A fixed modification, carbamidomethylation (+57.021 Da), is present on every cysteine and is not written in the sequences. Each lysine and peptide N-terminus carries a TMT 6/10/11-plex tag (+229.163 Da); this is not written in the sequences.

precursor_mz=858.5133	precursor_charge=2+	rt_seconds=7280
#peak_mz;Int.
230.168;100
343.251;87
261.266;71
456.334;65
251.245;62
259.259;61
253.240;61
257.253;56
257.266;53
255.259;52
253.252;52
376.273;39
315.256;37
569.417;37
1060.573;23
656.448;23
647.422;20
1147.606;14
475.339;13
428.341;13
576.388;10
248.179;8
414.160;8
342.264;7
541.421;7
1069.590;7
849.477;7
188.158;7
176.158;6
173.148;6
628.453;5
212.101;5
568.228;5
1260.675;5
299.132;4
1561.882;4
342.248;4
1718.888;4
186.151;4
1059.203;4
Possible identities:
#1 LLISPNSDATVK, 99%
PTMs: only the fixed ones
Chemical formula: C71[13C]8H136N16[15N]2O23
Calculated mass: 1715.0235 Da
Error: -6.7 ppm
Intensity explained: 50%
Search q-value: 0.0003
Peak assignments:
tag ion	230.168
b1	343.251
b2	456.334
y1	376.273
a1	315.256
b3	569.417
y8	1060.573
b4	656.448
y4	647.422
y9	1147.606
y2	475.339
a2	428.341
y3	576.388
int PNSD	414.160
a3	541.421
b8	1069.590
y6	849.477
a4	628.453
y10	1260.675
int SPN	299.132

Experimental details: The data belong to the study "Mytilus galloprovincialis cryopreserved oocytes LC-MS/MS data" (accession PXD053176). Sample from Mytilus galloprovincialis. The sample: material: oocytes; multiplexed conditions: seawater control, DMSO 1.5 M, ethylene glycol 1.5 M, each cryoprotectant with flash freezing or monitored slow freezing; fraction: 7. Proteolytic enzyme: trypsin. MS used: LTQ Orbitrap Elite.